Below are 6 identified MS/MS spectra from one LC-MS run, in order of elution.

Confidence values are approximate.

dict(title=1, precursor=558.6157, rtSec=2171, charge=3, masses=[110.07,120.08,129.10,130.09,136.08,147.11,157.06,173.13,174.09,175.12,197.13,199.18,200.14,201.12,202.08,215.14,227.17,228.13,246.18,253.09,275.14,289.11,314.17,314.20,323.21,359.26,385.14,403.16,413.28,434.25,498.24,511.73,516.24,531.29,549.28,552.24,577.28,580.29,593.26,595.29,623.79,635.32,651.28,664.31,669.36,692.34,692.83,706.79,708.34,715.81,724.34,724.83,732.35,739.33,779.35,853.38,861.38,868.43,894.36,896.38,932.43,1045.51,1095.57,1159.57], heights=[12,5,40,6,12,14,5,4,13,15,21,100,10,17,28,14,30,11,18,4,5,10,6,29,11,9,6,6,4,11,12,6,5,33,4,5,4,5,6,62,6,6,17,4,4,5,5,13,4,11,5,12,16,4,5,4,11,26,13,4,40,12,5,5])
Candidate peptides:
1. LLNSSNIAEHPGFM[+15.9949]K: very high, 99%
Modified residues: oxidation on M14; Share of listed intensity explained: 63%; Protein match: CCR4-NOT transcription complex subunit 10 (CNOT10, Q9H9A5); Protein positions: 272-286; Order not shown by the fragments: N3-S4, G12-M14
Peak assignments: imm(H) at 110.07, imm(F) at 120.08, y1-18 at 129.10, y1-17 at 130.09, y1 at 147.11, NS-28 internal at 174.09, a2 at 199.18, LN-28 internal at 200.14, NS internal at 202.08, b2 at 227.17, LN internal at 228.13, NSS internal at 289.11, IAE internal at 314.17, b3-18 at 323.21, NSSN internal at 403.16, y4 at 498.24, y5-64 at 531.29, y10(2+) at 580.29, y5 at 595.29, y11(2+) at 623.79, y13-64(2+) at 692.34, y13-64(2+) M+1 at 692.83, y13(2+) at 724.34, y6 at 732.35, y7 at 861.38, y8-64 at 868.43, y8 at 932.43, y9 at 1045.51

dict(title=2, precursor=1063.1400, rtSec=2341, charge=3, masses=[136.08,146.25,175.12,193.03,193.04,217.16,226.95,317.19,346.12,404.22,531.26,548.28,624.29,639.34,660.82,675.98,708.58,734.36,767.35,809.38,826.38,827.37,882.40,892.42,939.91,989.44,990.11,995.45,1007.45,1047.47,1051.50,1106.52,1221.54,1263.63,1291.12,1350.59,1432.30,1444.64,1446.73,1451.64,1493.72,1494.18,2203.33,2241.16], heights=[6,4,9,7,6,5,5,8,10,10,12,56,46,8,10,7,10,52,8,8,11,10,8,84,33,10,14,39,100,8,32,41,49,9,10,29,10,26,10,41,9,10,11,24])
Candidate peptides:
1. DSPPSWRPQPDGEASQTEDVDGTWGSSAAR with an M+1 precursor: high, 90%
Modified residues: none; Share of listed intensity explained: 64%; Protein match: 182 kDa tankyrase-1-binding protein (TNKS1BP1, Q9C0C2); Protein positions: 1502-1531; Order not shown by the fragments: D1-S2, P3-R7, P8-Q9, P10-Q16, G22-T23, G25-S26
Peak assignments: y1 at 175.12, y3 at 317.19, TED internal at 346.12, y4 at 404.22, y6 at 548.28, y7 at 734.36, b7 at 826.38, y9 at 892.42, y10-18 at 989.44, y28(3+) at 995.45, y10 at 1007.45, b9 at 1051.50, y11 at 1106.52, y12 at 1221.54, y13 at 1350.59, y14 at 1451.64

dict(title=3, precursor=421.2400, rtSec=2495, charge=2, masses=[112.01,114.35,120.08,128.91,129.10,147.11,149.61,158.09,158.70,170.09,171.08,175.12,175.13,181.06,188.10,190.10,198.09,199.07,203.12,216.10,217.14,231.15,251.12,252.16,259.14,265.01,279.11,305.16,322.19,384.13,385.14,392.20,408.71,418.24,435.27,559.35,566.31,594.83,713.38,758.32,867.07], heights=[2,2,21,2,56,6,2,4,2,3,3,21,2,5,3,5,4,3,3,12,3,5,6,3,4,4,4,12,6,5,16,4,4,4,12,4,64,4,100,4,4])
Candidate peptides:
1. KFMLFR: very high, 99%
Modified residues: none; Share of listed intensity explained: 60%; Protein match: Spectrin alpha chain, non-erythrocytic 1 (SPTAN1, Q13813); Protein positions: 1093-1098; Order not shown by the fragments: none
Peak assignments: imm(F) at 120.08, y1-17 at 158.09, y1 at 175.12, FM-28 internal at 251.12, b2-17 at 259.14, FM internal at 279.11, y2-17 at 305.16, y2 at 322.19, y3-17 at 418.24, y3 at 435.27, y4 at 566.31, y5 at 713.38

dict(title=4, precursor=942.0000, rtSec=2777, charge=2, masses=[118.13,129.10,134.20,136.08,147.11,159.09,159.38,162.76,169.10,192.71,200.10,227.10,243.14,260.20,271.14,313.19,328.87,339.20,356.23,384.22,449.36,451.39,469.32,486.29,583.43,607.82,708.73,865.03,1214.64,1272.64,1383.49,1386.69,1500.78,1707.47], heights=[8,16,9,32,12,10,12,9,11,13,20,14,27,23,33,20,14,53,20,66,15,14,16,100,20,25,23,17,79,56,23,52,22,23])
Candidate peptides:
1. AAGALLN[+0.9840]GPPQFSTAPEIK: high, 90%
Modified residues: deamidation on N7; Share of listed intensity explained: 57%; Protein match: CCR4-NOT transcription complex subunit 3 (CNOT3, O75175); Protein positions: 517-535; Order not shown by the fragments: A1-G3, N7-G8, P9-A15, P16-E17
Peak assignments: y1-18 at 129.10, y1 at 147.11, AP internal at 169.10, b3 at 200.10, PE internal at 227.10, a4 at 243.14, y2 at 260.20, b4 at 271.14, AGAL internal at 313.19, a5 at 356.23, b5 at 384.22, y4 at 486.29, y11(2+) at 607.82, y11 at 1214.64, y13 at 1386.69

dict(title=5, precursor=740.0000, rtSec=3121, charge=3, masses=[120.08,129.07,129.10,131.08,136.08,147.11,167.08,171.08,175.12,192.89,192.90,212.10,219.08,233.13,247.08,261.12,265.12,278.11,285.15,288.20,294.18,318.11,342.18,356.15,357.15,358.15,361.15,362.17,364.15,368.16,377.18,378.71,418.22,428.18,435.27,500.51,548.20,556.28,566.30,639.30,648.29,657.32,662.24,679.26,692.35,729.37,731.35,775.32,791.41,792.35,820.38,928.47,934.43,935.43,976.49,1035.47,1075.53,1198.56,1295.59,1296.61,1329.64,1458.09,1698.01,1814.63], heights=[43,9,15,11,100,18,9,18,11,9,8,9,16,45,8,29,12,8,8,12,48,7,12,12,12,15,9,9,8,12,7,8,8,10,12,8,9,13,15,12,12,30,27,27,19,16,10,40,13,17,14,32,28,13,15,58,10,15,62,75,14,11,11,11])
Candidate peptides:
1. SAYENNLMPYTNYTFDFK: very high, 99%
Modified residues: none; Share of listed intensity explained: 59%; Protein match: CCR4-NOT transcription complex subunit 6-like (CNOT6L, Q96LI5); Protein positions: 468-485; Order not shown by the fragments: S1-N6, F15-D16
Peak assignments: imm(F) at 120.08, y1-18 at 129.10, a2 at 131.08, imm(Y) at 136.08, y1 at 147.11, PY-28 internal at 233.13, PY internal at 261.12, YT internal at 265.12, NY internal at 278.11, y2 at 294.18, NNL internal at 342.18, PYT internal at 362.17, AYE internal at 364.15, b5-17 at 548.20, y4 at 556.28, y10-18(2+) at 639.30, y10(2+) at 648.29, y5 at 657.32, b6-17 at 662.24, b6 at 679.26, b7-17 at 775.32, b7 at 792.35, y6 at 820.38, y7 at 934.43, y8 at 1035.47, y9 at 1198.56, y10 at 1295.59

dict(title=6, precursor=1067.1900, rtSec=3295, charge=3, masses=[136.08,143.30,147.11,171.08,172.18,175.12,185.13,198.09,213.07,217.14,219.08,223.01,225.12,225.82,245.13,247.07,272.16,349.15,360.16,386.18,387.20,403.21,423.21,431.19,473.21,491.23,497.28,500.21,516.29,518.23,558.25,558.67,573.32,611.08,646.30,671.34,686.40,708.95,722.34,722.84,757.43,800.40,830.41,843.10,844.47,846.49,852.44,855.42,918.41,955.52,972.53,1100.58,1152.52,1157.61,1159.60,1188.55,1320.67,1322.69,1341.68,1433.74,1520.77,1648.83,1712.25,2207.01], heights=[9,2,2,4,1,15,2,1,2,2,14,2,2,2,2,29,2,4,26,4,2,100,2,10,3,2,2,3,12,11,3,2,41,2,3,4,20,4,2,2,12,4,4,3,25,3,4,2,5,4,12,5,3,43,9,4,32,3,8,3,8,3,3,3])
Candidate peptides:
1. DMLASPSTSGQLSQFGASLYGQQSALGLPMR with an M+1 precursor: high, 90%
Modified residues: none; Share of listed intensity explained: 81%; Protein match: CCR4-NOT transcription complex subunit 2 (CNOT2, Q9NZN8); Protein positions: 57-87; Order not shown by the fragments: D1-M2, P6-L12, S13-F15, G16-A17, P29-M30
Peak assignments: imm(Y) at 136.08, y1 at 175.12, LA internal at 185.13, ML-28 internal at 217.14, a2 at 219.08, ML internal at 245.13, b2 at 247.07, LAS internal at 272.16, YGQ internal at 349.15, b3 at 360.16, y3-17 at 386.18, y3 at 403.21, b4 at 431.19, b5-18 at 500.21, y4 at 516.29, b5 at 518.23, PSTSGQ internal at 558.25, y5 at 573.32, y6 at 686.40, y7 at 757.43, y8 at 844.47, y9 at 972.53, y10 at 1100.58, y11 at 1157.61, b12 at 1188.55, y12 at 1320.67, y13 at 1433.74, y14 at 1520.77, y16 at 1648.83

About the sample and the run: Taxonomy: Homo sapiens. Digestion: trypsin. Method used for fragmentation: HCD.